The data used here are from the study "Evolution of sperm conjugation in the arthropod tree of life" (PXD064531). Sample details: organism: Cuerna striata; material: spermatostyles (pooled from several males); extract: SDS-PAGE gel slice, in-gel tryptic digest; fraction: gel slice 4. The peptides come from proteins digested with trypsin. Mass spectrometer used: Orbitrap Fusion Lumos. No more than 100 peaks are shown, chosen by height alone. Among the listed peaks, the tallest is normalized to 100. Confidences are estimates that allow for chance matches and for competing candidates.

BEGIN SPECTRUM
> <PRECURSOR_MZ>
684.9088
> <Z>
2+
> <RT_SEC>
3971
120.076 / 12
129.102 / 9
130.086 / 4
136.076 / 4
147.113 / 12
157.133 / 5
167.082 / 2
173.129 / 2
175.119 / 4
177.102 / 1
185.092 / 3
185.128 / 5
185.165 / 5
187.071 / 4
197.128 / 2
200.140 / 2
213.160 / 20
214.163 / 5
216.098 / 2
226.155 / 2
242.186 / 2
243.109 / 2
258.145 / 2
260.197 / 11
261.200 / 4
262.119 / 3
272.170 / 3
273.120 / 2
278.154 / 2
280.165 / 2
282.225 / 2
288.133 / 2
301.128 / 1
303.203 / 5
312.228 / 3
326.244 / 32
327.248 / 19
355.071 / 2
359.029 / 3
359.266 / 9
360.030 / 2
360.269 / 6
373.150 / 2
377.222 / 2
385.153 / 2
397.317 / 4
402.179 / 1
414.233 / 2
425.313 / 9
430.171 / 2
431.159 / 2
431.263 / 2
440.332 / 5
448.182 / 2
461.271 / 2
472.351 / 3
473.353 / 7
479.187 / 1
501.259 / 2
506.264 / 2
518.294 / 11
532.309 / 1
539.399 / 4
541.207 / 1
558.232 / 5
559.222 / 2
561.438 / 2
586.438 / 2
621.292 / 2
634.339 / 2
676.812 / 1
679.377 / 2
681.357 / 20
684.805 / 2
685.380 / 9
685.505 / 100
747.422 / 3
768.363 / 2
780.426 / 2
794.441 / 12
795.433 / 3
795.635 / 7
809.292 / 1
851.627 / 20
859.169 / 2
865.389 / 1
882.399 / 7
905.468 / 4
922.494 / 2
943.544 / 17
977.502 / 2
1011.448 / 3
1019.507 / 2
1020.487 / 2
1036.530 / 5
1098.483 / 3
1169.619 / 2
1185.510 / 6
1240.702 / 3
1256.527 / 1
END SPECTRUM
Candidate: KPSIPVIGSTLEK
Chance of being right: 0.90
Calculated monoisotopic mass: 1367.8024 Da
Intensity explained: 10%
Bonds covered: 6 of 12
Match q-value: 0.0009
From protein: NADP-dependent oxidoreductase domain-containing protein (g.49735, A0A1B6EJL6)
Protein positions: 60-72
Precursor neutral mass: 1367.803 Da
Peak assignments:
129.102  y1-H2O
130.086  y1-NH3
147.113  y1
226.155  b2
258.145  y2-H2O
431.263  b9-H2O 2+
634.339  y6
747.422  y7
943.544  y9
1240.702  y12
Likely interfering peptide: LASSENFDEVMK/2 at m/z 685.32, with b2 185.128, y2 278.154, y3 377.222, y4 506.264, y5 621.292, y6 768.363, y7 882.399, y8 1011.448, y10 1185.510